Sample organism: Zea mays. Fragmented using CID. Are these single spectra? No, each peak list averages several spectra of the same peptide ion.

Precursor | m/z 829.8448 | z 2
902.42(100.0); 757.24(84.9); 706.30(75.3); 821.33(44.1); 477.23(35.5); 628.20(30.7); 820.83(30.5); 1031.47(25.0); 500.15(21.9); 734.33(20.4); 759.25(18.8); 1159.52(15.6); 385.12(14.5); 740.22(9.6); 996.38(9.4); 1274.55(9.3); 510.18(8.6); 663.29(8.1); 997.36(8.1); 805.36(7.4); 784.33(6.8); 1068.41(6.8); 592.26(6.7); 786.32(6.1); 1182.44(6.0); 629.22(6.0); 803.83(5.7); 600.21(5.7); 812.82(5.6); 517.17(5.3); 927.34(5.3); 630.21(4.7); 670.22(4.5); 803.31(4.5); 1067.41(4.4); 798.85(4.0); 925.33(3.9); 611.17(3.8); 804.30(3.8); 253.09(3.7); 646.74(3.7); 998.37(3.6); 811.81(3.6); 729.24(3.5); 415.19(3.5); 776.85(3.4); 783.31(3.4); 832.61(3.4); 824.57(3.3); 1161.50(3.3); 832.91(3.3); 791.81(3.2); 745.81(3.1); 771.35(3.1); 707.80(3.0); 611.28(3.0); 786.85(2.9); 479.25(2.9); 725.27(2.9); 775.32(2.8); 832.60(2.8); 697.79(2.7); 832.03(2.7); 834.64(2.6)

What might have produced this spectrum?
SC[+57.0215]HDQEPAAADGASSR 99%

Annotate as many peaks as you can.
477.23 [y(5)]; 592.26 [y(6)]; 663.29 [y(7)]; 734.33 [y(8)]; 805.36 [y(9)]; 902.42 [y(10)]; 1031.47 [y(11)]; 1159.52 [y(12)]; 1274.55 [y(13)]; 706.30 [y(14)(2+)]; 786.32 [y(15)(2+)]; 385.12 [b(3)]; 500.15 [b(4)]; 628.20 [b(5)]; 757.24 [b(6)]; 925.33 [b(8)]; 996.38 [b(9)]; 1067.41 [b(10)]; 1182.44 [b(11)]; 697.79 [y(14)-17(2+)]; 740.22 [b(6)-17]; 646.74 [b(13)-18(2+)]; 600.21 [a(5)]; 729.24 [a(6)]; 820.83 [precursor-18(2+)]; 821.33 [precursor-17(2+)]; 253.09 [internal HD]; 510.18 [internal HDQE]; 629.22 [b(5) M+1]